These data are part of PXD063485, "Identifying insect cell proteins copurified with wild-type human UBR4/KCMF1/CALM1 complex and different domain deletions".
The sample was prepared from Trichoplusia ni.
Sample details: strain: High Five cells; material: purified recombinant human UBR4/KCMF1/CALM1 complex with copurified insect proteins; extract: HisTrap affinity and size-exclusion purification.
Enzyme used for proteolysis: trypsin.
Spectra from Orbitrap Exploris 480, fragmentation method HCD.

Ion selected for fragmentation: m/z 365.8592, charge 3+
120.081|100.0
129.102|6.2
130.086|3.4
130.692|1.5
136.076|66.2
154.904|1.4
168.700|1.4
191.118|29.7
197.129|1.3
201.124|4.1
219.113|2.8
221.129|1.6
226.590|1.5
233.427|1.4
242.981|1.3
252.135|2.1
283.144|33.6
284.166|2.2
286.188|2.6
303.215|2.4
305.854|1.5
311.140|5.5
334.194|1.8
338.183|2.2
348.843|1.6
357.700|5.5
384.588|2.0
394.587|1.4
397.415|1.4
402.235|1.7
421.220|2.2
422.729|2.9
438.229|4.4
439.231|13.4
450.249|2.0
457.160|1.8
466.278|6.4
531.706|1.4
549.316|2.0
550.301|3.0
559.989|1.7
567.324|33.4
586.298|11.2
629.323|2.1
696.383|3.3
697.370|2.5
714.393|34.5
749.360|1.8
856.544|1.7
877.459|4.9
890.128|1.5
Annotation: y2 = 303.215, y3 = 466.278, y4 = 567.324, y4 2+ = 284.166, y5 = 714.393, y5 2+ = 357.700, y6 = 877.459, y6 2+ = 439.231, b2 = 219.113, y1-H2O = 129.102, y1-NH3 = 130.086, y2-NH3 = 286.188, y4-H2O = 549.316, y4-NH3 = 550.301, y5-H2O = 696.383, y5-NH3 = 697.370, a2 = 191.118, internal-FY-CO = 283.144, internal-FY = 311.140, internal-TYR = 421.220, imm(F) = 120.081, imm(Y) = 136.076
Possible peptides:
1) AFYFTYRK (99%)
Elemental formula: C55H74N12O12; Theoretical neutral mass: 1094.5549 Da; Matched intensity: 85%; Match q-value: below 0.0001; Organism: Trichoplusia ni; Measured neutral mass: 1094.556 Da